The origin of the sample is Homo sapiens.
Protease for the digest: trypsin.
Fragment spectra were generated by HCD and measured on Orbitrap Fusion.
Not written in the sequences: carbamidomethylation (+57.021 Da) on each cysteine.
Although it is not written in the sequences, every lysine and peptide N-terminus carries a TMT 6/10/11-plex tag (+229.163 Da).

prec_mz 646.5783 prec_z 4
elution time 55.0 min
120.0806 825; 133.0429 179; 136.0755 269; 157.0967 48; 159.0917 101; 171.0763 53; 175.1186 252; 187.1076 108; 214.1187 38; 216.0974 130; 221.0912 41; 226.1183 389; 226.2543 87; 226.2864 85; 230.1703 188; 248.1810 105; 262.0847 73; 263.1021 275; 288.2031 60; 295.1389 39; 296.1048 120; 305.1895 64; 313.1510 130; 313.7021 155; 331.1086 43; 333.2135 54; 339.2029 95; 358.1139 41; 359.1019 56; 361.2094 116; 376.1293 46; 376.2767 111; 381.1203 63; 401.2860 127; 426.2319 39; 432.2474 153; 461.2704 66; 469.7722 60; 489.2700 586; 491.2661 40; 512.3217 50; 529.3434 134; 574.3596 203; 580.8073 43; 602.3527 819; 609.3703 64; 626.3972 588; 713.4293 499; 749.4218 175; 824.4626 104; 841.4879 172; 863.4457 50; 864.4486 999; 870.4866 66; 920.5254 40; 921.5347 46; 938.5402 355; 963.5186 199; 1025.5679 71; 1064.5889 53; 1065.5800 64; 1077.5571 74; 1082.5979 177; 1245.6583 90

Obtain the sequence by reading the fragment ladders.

For precursor m/z 646.5783 and charge 4+: neutral mass 2582.284 Da.

The y ladder begins at 19.018 (water plus a proton) and is read from the C-terminus:
y1 175.1186: +156.1008 = R
y2 288.2031: +113.0845 = L/I
y3 401.2860: +113.0829 = L/I
y4 529.3434: +128.0574 = Q
y5 626.3972: +97.0538 = P
y6 713.4293: +87.0321 = S
y7 841.4879: +128.0586 = Q
y8 938.5402: +97.0523 = P
y9 1025.5679: +87.0277 = S
y10 1082.5979: +57.0300 = G
y11 1245.6583: +163.0604 = Y
Taking the last y ion from MH+ leaves 1337.63 = a stretch of undetermined residues

With a proton (1.007) as the starting point, the b ladder from the N-terminus reads:
b1 361.2094: +360.2021 = M with the terminal +229.16
b2 432.2474: +71.0380 = A
b3 489.2700: +57.0226 = G
b4 602.3527: +113.0827 = L/I
b5 749.4218: +147.0691 = F
b6 864.4486: +115.0268 = D
b7 963.5186: +99.0700 = V
b8 1077.5571: +114.0385 = N

b 1077.5571 plus y 1245.6583 differs from the neutral mass plus two protons by 261.08 = possibly C(+57.02) + T, or M(+15.99) + N

Together the steps give MAGLFDVN[gap 261.08]YGSPQSPQLLR, with each open stretch written as its mass. L is written for L/I.

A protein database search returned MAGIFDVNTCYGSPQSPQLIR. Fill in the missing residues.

261.08: TC[+57.0215], 261.078 by calculation
Calculated mass 2582.282 Da; observed 2582.284 Da.

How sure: 99%
Identified fragments: 120.0806: F immonium, 133.0429: C(cam) immonium, 136.0755: Y immonium, 175.1186: y1, 214.1187: int VN, 216.0974: int NT, 221.0912: int YG, 226.1183: int PQ, 230.1703: whole tag, 262.0847: int TC, 263.1021: int FD, 288.2031: y2, 295.1389: int SPQ-H2O, 305.1895: y5-NH3++, 313.1510: int SPQ, 313.7021: y5++, 333.2135: a1, 339.2029: int PQL, 361.2094: b1, 376.1293: int NTC, 381.1203: int CYG, 401.2860: y3, 426.2319: int SPQL, 432.2474: b2, 461.2704: a3, 469.7722: y8++, 489.2700: b3, 512.3217: y4-NH3, 529.3434: y4, 574.3596: a4, 602.3527: b4, 609.3703: y5-NH3, 626.3972: y5, 713.4293: y6, 749.4218: b5, 824.4626: y7-NH3, 841.4879: y7, 864.4486: b6, 920.5254: y8-H2O, 921.5347: y8-H2O 13C, 938.5402: y8, 963.5186: b7, 1025.5679: y9, 1064.5889: y10-H2O, 1077.5571: b8, 1082.5979: y10, 1245.6583: y11